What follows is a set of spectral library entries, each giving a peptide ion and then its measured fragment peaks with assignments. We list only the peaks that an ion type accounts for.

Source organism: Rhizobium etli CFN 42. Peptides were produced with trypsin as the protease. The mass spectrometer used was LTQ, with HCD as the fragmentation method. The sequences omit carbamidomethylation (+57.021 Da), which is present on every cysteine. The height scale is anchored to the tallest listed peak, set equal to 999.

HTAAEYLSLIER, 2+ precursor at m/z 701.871
110.07;632 <immonium H>|175.12;388 <y1>|211.12;78 <a2>|239.11;557 <b2>|692.87;999 <parent-H2O(2+)>|730.45;93 <y6>|893.51;243 <y7>|1022.55;178 <y8>
1093.59;329 <y9>|1164.63;933 <y10>|1265.68;563 <y11>
Match confidence: very high, 99%

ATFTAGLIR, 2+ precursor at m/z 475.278
120.08;734 <immonium F>|145.10;310 <a2>|155.08;74 <b2-H2O>|173.09;217 <b2>|175.12;497 <y1>|221.13;286 <internal TF-CO>|231.11;122 <internal TF-H2O>|249.12;185 <internal TF>
288.20;147 <y2>|302.15;176 <b3-H2O>|380.23;108 <y7-H2O(2+)>|458.31;508 <y4>|529.35;815 <y5>|630.39;999 <y6>|759.46;83 <y7-H2O>|777.46;810 <y7>
Match confidence: very high, 99%

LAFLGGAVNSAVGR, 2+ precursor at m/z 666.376
120.08;295 <immonium F>|157.13;80 <a2>|175.12;121 <y1>|185.13;172 <b2>|232.14;50 <y2>|233.17;144 <internal FL-CO>|261.16;70 <internal FL>|332.20;288 <b3>
603.32;132 <y6>|702.39;127 <y7>|773.43;84 <y8>|830.45;237 <y9>|887.47;999 <y10>|1000.56;285 <y11>|1147.63;84 <y12>
Match confidence: very high, 99%

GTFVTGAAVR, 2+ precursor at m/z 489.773
120.08;437 <immonium F>|158.09;51 <y1-NH3>|159.08;64 <b2>|173.13;65 <internal VT-CO>|175.12;324 <y1>|201.12;85 <internal VT>|219.15;165 <internal FV-CO>|230.11;211 <internal TGA>
247.14;50 <internal FV>|288.13;410 <b3-H2O>|306.15;51 <b3>|345.22;48 <y3>|416.26;50 <y4>|473.28;365 <y5>|574.33;999 <y6>|673.40;357 <y7>
820.47;138 <y8>
Match confidence: very high, 99%